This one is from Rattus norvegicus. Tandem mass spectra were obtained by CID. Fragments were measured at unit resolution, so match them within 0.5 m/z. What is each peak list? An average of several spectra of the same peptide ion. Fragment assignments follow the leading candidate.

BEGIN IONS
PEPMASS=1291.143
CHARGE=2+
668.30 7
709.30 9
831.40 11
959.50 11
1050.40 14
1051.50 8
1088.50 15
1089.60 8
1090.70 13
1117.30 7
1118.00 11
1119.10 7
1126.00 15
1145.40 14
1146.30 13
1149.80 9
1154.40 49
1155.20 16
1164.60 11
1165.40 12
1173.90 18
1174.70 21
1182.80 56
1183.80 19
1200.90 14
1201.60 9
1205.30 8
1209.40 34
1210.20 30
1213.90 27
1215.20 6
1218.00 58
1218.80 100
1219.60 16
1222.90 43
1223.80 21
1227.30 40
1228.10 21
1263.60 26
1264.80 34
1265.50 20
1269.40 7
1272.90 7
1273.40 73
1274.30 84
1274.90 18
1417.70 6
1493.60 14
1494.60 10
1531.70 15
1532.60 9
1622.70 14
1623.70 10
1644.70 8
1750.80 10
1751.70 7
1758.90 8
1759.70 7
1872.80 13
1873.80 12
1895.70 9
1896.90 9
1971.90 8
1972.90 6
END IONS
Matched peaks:
y6+: 668.30
y7+: 831.40
y8+: 959.50
y9+: 1088.50
y12+: 1417.70
y13+: 1531.70
y14+: 1644.70
y15+: 1758.90
y16+: 1872.80
y17+: 1971.90
y20++: 1154.40
y21++: 1222.90
b6+: 709.30
b9+: 1050.40
b10+: 1164.60
b11+: 1263.60
b13+: 1493.60
b14+: 1622.70
b15+: 1750.80
b18++: 1090.70
b19++: 1126.00
b20++: 1182.80
b9+ isotope: 1051.50
y9+ isotope: 1089.60
b13+ isotope: 1494.60
y13+ isotope: 1532.60
b14+ isotope: 1623.70
b15+ isotope: 1751.70
y16+ isotope: 1873.80
y17+ isotope: 1972.90
Top hit: HHATYVNNLNVTEEKYHEALAK [0.99]
Mods: none | Elemental formula: C114H173N33O36 | Monoisotopic mass: 2580.2721 Da | Share of listed intensity explained: 36% | Protein: Superoxide dismutase [Mn], mitochondrial (Sod2, P07895) | Protein's organism: Rattus norvegicus